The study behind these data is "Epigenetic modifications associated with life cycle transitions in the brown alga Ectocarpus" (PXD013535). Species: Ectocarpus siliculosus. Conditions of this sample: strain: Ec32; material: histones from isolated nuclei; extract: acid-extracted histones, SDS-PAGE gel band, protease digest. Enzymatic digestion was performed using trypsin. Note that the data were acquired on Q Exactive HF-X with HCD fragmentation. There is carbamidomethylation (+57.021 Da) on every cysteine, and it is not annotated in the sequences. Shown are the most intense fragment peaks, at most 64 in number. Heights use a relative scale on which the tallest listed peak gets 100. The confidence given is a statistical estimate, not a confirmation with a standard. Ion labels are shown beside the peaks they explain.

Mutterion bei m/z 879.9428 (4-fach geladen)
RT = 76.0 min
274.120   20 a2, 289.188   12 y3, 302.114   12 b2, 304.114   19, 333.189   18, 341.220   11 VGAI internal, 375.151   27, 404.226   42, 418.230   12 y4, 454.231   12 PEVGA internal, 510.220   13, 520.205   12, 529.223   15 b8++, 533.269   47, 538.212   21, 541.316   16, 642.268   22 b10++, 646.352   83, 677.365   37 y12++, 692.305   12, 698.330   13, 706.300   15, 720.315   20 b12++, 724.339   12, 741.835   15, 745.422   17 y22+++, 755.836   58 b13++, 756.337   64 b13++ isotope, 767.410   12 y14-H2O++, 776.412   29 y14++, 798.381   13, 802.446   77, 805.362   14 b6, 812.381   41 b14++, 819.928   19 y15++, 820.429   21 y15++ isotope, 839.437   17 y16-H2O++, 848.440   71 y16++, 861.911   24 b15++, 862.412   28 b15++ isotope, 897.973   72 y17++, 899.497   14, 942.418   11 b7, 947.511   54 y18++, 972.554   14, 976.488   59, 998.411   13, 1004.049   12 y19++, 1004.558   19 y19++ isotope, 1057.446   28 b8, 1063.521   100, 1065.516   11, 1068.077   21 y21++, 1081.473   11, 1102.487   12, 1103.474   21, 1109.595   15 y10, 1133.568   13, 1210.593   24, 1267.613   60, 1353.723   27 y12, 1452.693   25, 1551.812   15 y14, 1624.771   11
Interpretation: DWKEM[Oxidation]VHDPEVGAIVVGSPTPFHAEQIIEAAK [very high]
Chemical formula: C158H242N40O49S
Monoisotopic mass: 3515.7395 Da
Precursor error: +0.7 ppm
Explained intensity: 51%
Cleavages seen: 17 of 31
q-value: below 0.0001
Observed mass: 3515.742 Da
Order not fixed by the main ion series: D1-W2, K3-V6, P9-E10, P19-T20, P21-F22, H23-I28, A30-K32